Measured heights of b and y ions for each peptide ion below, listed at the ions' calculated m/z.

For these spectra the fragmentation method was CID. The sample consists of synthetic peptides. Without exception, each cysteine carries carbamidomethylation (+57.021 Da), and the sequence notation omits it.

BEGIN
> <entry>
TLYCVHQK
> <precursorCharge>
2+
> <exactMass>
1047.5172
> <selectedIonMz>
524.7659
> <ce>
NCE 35
# M/Z|Relative intensity|label
215.139|20.0|b2
275.171|10.0|y2
378.202|5.0|b3
412.230|15.0|y3
417.700|100.0|y6^2
474.242|15.0|y7^2
511.299|14.0|y4
538.233|2.0|b4
637.301|3.0|b5
671.329|34.0|y5
774.360|18.0|b6
834.393|98.0|y6
902.419|7.0|b7
END

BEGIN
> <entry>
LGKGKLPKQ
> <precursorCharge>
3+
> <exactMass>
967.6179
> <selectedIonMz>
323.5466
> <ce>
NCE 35
# M/Z|Relative intensity|label
186.616|18.2|y3^2
242.666|27.3|b5^2
299.208|54.5|b3
372.224|54.5|y3
399.763|9.1|y7^2
411.782|45.5|b8^2
428.274|100.0|y8^2
484.324|27.3|b5
485.308|9.1|y4
END

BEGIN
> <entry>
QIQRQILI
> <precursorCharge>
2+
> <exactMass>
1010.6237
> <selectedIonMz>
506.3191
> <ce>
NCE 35
# M/Z|Relative intensity|label
242.150|2.0|b2
245.186|19.0|y2
327.688|1.0|b5^2
358.270|2.0|y3
370.208|10.0|b3
384.230|37.0|b6^2
385.748|1.0|y6^2
440.772|100.0|b7^2
642.430|2.0|y5
654.368|3.0|b5
767.452|28.0|b6
770.488|5.0|y6
880.536|5.0|b7
END

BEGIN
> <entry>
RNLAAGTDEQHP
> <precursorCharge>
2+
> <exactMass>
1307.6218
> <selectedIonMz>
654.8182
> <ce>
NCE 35
# M/Z|Relative intensity|label
253.130|2.0|y2
363.656|2.0|y6^2
381.188|1.0|y3
455.272|4.0|b4
464.728|1.0|b9^2
510.231|5.0|y4
526.310|3.0|b5
528.757|1.0|b10^2
576.768|1.0|y11^2
583.331|41.0|b6
597.286|100.0|b11^2
684.379|2.0|b7
783.327|2.0|y7
799.406|17.0|b8
854.364|2.0|y8
928.448|12.0|b9
1038.485|1.0|y10
1056.507|40.0|b10
1193.566|4.0|b11
END

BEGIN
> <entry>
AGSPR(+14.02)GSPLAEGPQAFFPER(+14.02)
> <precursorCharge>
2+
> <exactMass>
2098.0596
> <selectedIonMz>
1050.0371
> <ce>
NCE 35
# M/Z|Relative intensity|label
415.230|7.0|y3
483.267|7.0|b5
519.272|1.0|b11^2
540.289|3.0|b6
562.298|8.0|y4
596.309|3.0|b13^2
627.321|8.0|b7
660.339|3.0|b14^2
688.354|2.0|y12^2
695.857|5.0|b15^2
709.367|8.0|y5
724.374|2.0|b8
736.880|2.0|y13^2
769.392|4.0|b16^2
780.404|8.0|y6
837.458|5.0|b9
842.926|3.0|b17^2
891.452|5.0|b18^2
893.965|5.0|y16^2
908.462|18.0|y7
942.492|19.0|y17^2
955.973|3.0|b19^2
986.008|56.0|y18^2
1005.515|21.0|y8
1014.518|5.0|y19^2
1037.537|71.0|b11
1062.537|100.0|y9
1094.559|15.0|b12
1191.579|18.0|y10
1262.616|15.0|y11
1319.670|11.0|b14
1375.700|4.0|y12
1390.707|13.0|b15
1472.753|49.0|y13
1537.776|22.0|b16
1559.785|8.0|y14
1616.807|40.0|y15
1684.844|45.0|b17
1781.897|1.0|b18
1910.940|34.0|b19
END

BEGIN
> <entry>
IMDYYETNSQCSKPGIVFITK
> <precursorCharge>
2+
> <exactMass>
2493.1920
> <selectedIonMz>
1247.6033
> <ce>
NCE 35
# M/Z|Relative intensity|label
361.245|2.0|y3
508.313|16.0|y4
523.222|2.0|b4
545.337|1.0|y10^2
607.381|14.0|y5
625.352|1.0|y11^2
686.285|3.0|b5
720.465|4.0|y6
777.487|4.0|y7
789.919|2.0|y14^2
815.328|5.0|b6
840.443|10.0|y15^2
874.540|100.0|y8
887.874|1.0|b15^2
904.964|10.0|y16^2
916.376|3.0|b7
986.496|17.0|y17^2
1002.635|17.0|y9
1030.419|6.0|b8
1068.027|58.0|y18^2
1089.667|18.0|y10
1117.451|12.0|b9
1124.027|1.0|b19^2
1125.541|25.0|y19^2
1174.551|3.0|b20^2
1191.061|7.0|y20^2
1249.697|2.0|y11
1377.756|9.0|y12
1405.540|7.0|b11
1464.788|28.0|y13
1492.572|5.0|b12
1578.831|23.0|y14
1620.667|18.0|b13
1679.879|30.0|y15
1717.720|2.0|b14
1774.741|2.0|b15
1808.921|17.0|y16
1887.825|8.0|b16
1971.984|5.0|y17
1986.894|12.0|b17
END

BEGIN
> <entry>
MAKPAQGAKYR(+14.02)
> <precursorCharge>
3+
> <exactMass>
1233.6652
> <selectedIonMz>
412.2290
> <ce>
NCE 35
# M/Z|Relative intensity|label
189.135|1.0|y1
203.085|3.0|b2
276.169|1.0|y4^2
304.679|5.0|y5^2
314.168|1.0|b6^2
331.180|1.0|b3
352.198|5.0|y2
368.709|11.0|y6^2
378.197|2.0|b8^2
404.227|3.0|y7^2
442.245|1.0|b9^2
452.754|100.0|y8^2
480.293|5.0|y3
499.270|1.0|b5
516.801|71.0|y9^2
551.330|2.0|y4
552.320|33.0|y10^2
608.352|6.0|y5
736.410|1.0|y6
904.500|1.0|y8
END

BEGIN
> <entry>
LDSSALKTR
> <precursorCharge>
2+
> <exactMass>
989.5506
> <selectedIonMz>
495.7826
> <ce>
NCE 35
# M/Z|Relative intensity|label
175.119|5.0|y1
229.118|7.0|b2
276.167|9.0|y2
294.695|4.0|y5^2
316.150|2.0|b3
338.211|5.0|y6^2
381.727|100.0|y7^2
404.262|16.0|y3
439.241|28.0|y8^2
474.219|7.0|b5
517.346|18.0|y4
587.304|3.0|b6
588.383|14.0|y5
675.415|9.0|y6
762.447|17.0|y7
816.446|2.0|b8
877.474|4.0|y8
END